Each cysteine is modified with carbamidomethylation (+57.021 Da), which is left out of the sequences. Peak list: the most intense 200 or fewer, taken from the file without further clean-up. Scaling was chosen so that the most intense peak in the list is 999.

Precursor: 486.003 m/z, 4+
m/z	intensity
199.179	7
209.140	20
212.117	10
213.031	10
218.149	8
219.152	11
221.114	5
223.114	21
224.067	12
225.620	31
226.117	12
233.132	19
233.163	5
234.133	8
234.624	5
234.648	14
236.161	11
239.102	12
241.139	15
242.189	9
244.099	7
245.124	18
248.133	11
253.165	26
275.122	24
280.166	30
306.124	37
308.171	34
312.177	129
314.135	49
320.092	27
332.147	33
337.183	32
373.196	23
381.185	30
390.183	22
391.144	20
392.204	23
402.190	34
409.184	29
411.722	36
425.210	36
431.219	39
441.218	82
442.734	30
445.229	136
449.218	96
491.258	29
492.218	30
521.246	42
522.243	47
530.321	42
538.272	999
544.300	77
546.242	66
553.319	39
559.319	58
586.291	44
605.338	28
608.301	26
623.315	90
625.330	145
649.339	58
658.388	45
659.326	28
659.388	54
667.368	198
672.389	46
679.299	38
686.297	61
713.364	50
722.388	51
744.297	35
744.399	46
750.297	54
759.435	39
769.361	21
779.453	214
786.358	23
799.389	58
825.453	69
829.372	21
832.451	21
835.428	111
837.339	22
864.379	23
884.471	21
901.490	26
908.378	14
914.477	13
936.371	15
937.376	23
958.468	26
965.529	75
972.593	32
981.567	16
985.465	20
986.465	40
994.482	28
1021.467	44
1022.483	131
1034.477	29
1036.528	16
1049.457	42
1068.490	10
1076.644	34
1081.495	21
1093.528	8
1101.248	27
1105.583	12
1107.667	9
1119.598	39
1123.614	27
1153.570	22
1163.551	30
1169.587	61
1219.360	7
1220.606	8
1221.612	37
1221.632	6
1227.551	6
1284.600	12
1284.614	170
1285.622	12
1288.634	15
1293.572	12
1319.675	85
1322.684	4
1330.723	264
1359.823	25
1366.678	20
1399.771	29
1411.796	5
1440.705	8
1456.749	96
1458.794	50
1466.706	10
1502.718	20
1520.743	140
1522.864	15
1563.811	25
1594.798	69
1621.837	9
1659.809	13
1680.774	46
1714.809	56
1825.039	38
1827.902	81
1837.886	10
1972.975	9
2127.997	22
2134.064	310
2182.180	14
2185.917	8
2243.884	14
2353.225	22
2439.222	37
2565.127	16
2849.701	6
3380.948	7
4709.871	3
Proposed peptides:
1) LLGHHVN(deam)GM(ox)WLKPEHR (very high, 98%)
PTMs: deamidation on N7 and oxidation on M9; Elemental formula: C87H133N27O22S; Calculated mass: 1939.9839 Da; Explained intensity: 36%; Backbone bonds with an ion: 10 of 15; From protein: Aldehyde dehydrogenase family 16 member A1 (Aldh16a1, Q571I9); Position in protein: 39-54; Organism: Mus musculus; Observed mass: 1939.983 Da; Stretches of unproven order: G3-H4, H5-V6, G8-M9, L11-K12, H15-R16
Identified fragments:
- a2, 199.18
- y3^2+, 221.11
- int. LGH, 308.17
- y2, 312.18
- int. N(deam)GM(ox), 320.09
- int. GHH, 332.15
- int. GM(ox)W, 391.14
- int. HVN(deam)G, 409.18
- y3, 441.22
- int. LGHH, 445.23
- y4-NH3, 521.25
- y4, 538.27
- y5-NH3, 649.34
- y6, 779.45
- y7, 965.53
- y9-CH4SO, 1105.58
- y9, 1169.59
- y10-CH4SO, 1220.61
- y10, 1284.61
- y10 isotope, 1285.62
- y11-CH4SO, 1319.68
- y12-CH4SO, 1456.75
- y12-H2O, 1502.72
- y12, 1520.74
- y14, 1714.81
- y15, 1827.90

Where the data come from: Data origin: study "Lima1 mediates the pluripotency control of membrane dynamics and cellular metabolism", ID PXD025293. Origin (species): Mus musculus. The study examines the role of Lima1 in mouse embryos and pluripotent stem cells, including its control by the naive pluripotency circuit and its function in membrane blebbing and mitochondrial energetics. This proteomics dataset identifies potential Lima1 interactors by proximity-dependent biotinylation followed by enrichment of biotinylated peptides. Recorded for this sample: treatment: proximity-dependent biotinylation of Lima1 interactors; extract: anti-biotin antibody enrichment of biotinylated peptides. Cleavage enzyme: trypsin. Data were collected on timsTOF Pro. The peak lists were processed by MaxQuant, which moves fragments of known charge to their 1+ m/z.